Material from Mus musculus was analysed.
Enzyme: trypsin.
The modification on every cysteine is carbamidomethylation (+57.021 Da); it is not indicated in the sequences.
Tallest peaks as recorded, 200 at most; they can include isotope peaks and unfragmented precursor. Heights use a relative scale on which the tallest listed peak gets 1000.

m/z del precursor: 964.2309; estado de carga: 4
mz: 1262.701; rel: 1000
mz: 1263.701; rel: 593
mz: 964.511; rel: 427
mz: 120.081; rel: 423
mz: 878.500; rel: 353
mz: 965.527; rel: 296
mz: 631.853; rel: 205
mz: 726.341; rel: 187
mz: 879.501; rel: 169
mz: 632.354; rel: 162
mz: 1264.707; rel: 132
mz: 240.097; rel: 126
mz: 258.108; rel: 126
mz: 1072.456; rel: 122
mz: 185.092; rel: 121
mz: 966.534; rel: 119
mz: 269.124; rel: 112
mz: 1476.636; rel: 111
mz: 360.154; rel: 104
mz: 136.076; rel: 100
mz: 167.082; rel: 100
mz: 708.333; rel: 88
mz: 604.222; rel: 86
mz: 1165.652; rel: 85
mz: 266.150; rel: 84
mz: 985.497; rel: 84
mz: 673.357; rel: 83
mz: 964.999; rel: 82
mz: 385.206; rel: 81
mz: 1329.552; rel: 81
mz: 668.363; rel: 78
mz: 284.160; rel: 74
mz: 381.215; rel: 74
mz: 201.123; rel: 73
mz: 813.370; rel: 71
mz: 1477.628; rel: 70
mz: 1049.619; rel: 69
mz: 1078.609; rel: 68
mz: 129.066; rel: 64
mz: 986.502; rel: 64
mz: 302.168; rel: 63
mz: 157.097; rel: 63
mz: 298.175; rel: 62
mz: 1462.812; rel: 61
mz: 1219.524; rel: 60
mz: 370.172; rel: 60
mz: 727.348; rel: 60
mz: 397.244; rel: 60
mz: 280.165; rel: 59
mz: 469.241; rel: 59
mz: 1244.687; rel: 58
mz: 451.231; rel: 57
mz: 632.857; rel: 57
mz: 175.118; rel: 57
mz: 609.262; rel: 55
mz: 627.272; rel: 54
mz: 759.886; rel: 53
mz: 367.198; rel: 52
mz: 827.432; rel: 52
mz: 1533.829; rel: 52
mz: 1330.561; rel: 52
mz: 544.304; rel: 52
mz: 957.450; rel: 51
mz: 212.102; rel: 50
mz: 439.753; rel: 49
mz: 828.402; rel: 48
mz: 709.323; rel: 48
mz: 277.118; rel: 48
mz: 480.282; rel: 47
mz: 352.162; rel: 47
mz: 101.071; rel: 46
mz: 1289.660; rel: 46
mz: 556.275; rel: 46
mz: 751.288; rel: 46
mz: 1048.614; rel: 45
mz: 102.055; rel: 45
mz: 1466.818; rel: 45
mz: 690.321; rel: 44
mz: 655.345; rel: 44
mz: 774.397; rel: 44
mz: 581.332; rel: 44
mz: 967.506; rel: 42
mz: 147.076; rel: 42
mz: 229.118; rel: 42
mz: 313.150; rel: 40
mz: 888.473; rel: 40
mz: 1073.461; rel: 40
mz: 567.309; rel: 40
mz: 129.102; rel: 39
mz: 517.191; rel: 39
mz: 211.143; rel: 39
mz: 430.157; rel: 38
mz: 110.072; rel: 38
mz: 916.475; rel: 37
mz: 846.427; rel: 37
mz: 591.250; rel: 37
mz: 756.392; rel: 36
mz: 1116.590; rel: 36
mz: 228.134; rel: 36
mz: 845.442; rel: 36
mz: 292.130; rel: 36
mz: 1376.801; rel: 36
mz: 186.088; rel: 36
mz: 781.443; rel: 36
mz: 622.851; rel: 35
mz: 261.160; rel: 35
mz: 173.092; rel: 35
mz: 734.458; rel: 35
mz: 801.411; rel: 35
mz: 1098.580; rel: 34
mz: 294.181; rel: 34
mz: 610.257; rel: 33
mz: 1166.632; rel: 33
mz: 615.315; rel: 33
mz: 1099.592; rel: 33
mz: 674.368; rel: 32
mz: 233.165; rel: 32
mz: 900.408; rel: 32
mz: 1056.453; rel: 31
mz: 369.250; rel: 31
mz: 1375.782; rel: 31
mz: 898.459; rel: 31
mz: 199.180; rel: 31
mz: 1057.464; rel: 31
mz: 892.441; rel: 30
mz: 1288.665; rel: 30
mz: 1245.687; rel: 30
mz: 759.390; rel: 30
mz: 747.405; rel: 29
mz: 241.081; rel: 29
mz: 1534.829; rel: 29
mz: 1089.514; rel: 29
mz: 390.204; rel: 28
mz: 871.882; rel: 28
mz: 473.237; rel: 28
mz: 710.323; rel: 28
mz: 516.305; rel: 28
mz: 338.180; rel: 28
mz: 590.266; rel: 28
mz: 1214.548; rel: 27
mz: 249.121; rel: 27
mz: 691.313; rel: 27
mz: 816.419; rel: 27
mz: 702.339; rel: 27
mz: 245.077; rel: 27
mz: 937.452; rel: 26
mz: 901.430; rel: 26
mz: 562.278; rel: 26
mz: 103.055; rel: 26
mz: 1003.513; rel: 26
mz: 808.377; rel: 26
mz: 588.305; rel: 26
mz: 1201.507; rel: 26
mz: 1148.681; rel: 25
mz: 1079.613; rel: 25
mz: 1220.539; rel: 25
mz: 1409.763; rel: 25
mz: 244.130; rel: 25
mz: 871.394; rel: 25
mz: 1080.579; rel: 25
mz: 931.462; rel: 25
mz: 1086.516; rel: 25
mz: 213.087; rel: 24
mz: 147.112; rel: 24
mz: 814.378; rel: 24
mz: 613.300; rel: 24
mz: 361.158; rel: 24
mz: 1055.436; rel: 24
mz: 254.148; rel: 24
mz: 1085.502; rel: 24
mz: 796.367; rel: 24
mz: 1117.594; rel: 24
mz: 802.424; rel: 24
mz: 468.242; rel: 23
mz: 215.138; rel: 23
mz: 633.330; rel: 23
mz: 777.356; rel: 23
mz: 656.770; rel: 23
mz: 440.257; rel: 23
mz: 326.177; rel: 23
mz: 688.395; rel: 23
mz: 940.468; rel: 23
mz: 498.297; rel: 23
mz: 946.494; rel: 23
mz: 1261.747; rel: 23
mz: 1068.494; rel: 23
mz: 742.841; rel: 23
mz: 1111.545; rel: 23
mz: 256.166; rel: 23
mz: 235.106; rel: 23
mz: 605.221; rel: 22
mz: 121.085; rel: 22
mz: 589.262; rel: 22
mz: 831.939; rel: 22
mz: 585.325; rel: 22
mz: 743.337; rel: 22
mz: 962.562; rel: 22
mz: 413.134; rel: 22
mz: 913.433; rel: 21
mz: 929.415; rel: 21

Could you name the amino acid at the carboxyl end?
Lysine [K].

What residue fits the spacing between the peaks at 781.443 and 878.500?
The spacing of 97.057 matches proline (P), whose residue mass is 97.053.

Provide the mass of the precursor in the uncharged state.
(m/z − 1.00728) × 4 = 3852.894 Da.

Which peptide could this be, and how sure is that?
EQPGNTVSSGQEDFPSVLFETAASLPSLSPLSTVSFK, probability 0.99

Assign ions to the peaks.
101.07 is imm(Q); 102.06 is a1; 120.08 is imm(F); 121.09 is imm(F) isotope; 129.10 is y1-H2O; 147.11 is y1; 157.10 is PS-CO internal; 167.08 is PS-H2O internal; 173.09 is TA internal; 185.09 is PS internal; 186.09 is GQ internal; 201.12 is TV internal; 211.14 is LP internal; 233.17 is LF-CO internal; 235.11 is SF internal; 240.10 is b2-H2O; 241.08 is b2-NH3; 244.13 is TAA internal; 245.08 is ED internal; 249.12 is FE-CO internal; 258.11 is b2; 261.16 is LF internal; 266.15 is PSV-H2O internal; 269.12 is PGN internal; 277.12 is FE internal; 280.17 is SLP-H2O internal; 284.16 is PSV internal; 294.18 is y2; 298.18 is SLP internal; 302.17 is LST internal; 326.18 is y6-NH3²⁺; 360.15 is DFP internal; 361.16 is DFP internal isotope; 370.17 is PGNT internal; 381.22 is y3; 385.21 is SLPS internal; 390.20 is LFE internal; 397.24 is PSVL internal; 430.16 is GQED internal; 439.75 is y8²⁺; 440.26 is y8²⁺ isotope; 469.24 is PGNTV internal; 480.28 is y4; 556.28 is PGNTVS internal; 581.33 is y5; 585.33 is PLSTVS internal; 609.26 is b6-H2O; 622.85 is y12-H2O²⁺; 627.27 is b6; 631.85 is y12²⁺; 632.35 is y12²⁺ isotope; 632.86 is y12²⁺ 2nd isotope; 668.36 is y6; 673.36 is PSVLFE internal; 688.40 is y13²⁺; 708.33 is b7-H2O; 709.32 is b7-NH3; 710.32 is b7-NH3 isotope; 726.34 is b7; 727.35 is b7 isotope; 781.44 is y7; 813.37 is b8; 814.38 is b8 isotope; 878.50 is y8; 879.50 is y8 isotope; 900.41 is b9; 1078.61 is y10; 1079.61 is y10 isotope; 1165.65 is y11; 1244.69 is y12-H2O; 1245.69 is y12-H2O isotope; 1262.70 is y12; 1263.70 is y12 isotope; 1264.71 is y12 2nd isotope; 1329.55 is b13; 1330.56 is b13 isotope; 1375.78 is y13; 1462.81 is y14; 1476.64 is b14; 1477.63 is b14 isotope

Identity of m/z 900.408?
The m/z 900.408 peak is b9, meaning the first 9 residues (EQPGNTVSS), charge 1+.